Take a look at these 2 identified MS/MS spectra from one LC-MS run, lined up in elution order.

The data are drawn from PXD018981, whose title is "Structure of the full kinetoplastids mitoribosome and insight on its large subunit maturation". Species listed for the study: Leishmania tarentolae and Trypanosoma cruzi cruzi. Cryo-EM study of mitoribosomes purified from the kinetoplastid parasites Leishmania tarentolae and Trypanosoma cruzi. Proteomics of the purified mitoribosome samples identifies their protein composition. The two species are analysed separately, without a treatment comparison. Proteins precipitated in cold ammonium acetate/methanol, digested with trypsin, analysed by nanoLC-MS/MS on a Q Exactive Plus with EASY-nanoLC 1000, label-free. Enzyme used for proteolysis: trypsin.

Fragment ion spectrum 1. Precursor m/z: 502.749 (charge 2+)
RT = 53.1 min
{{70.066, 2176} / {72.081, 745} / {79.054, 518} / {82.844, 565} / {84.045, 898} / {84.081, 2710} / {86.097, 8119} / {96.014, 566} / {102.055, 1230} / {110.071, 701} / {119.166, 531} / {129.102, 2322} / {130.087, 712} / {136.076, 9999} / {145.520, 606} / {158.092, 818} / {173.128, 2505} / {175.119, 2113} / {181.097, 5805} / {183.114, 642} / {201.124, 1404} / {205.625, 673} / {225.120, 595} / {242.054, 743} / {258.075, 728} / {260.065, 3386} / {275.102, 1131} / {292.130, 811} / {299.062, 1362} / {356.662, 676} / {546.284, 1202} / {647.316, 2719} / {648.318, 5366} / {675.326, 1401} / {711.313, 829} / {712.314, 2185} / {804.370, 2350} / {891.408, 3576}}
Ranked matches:
1. LSEEEIER: fairly high, 90%
Bonds covered: 5 of 7
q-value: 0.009
Measured neutral mass: 1003.483 Da
Fragment annotation:
immonium E-H2O 84.045
immonium L/I 86.097
immonium E 102.055
y1-NH3 158.092
a2 173.128
y1 175.119
b2-H2O 183.114
b2 201.124
y4 546.284
y5 675.326
y6 804.370
y7 891.408

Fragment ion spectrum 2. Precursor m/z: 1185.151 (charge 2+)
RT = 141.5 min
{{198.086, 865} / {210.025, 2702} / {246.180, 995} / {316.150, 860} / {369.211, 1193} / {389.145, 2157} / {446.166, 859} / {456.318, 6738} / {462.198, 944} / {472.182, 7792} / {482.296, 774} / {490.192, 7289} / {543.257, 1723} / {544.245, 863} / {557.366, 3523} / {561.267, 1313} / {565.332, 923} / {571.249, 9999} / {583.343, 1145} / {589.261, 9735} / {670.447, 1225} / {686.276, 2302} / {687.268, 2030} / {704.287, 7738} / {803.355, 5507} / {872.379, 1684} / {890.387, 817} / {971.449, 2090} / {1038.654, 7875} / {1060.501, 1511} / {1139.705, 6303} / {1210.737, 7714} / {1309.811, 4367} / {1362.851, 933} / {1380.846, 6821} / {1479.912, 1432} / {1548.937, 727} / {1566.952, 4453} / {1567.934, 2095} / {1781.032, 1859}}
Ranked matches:
1. [Gln->pyro-Glu]-QYNTVDVSVAVATPTGLITPIVK: high, 99%
Bonds covered: 15 of 22
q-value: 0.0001
Measured neutral mass: 2368.287 Da
Fragment annotation:
y2 246.180
int(TVD) 316.150
int(VATP) 369.211
b3 389.145
y4 456.318
a4 462.198
b4-H2O 472.182
int(PTGLI) 482.296
b4 490.192
y5 557.366
a5 561.267
b5-H2O 571.249
int(PTGLIT) 583.343
b5 589.261
y6 670.447
b6-H2O 686.276
b6 704.287
b7 803.355
b8-H2O 872.379
b8 890.387
b9-H2O 971.449
y10 1038.654
b10 1060.501
y11 1139.705
y12 1210.737
y13 1309.811
y14 1380.846
y15 1479.912
y16-H2O 1548.937
y16 1566.952
y18 1781.032